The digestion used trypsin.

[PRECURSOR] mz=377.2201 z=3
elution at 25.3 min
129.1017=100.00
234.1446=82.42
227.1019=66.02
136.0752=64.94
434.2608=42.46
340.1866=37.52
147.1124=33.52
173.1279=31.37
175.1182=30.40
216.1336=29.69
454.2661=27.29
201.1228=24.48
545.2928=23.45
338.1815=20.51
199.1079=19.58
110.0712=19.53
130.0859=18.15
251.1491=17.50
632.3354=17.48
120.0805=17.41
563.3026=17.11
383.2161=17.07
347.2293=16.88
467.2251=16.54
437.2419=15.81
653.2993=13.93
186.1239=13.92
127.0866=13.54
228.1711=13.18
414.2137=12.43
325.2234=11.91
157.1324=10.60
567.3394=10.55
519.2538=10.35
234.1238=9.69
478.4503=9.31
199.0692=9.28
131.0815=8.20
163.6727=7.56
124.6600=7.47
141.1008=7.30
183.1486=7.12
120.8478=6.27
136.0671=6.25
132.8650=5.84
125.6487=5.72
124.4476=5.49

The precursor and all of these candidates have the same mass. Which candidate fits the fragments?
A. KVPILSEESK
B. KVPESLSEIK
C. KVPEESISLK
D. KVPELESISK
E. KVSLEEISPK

Option D.

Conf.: confident, 99%
Fragment ions: y1-18 = 129.1017; y2 = 234.1446; y4 = 434.2608; b6-17^2 = 340.1866; y1 = 147.1124; y2-18 = 216.1336; b4 = 454.2661; y5-18 = 545.2928; y1-17 = 130.0859; y5 = 563.3026; y3 = 347.2293; b4-17 = 437.2419; b2 = 228.1711; b3 = 325.2234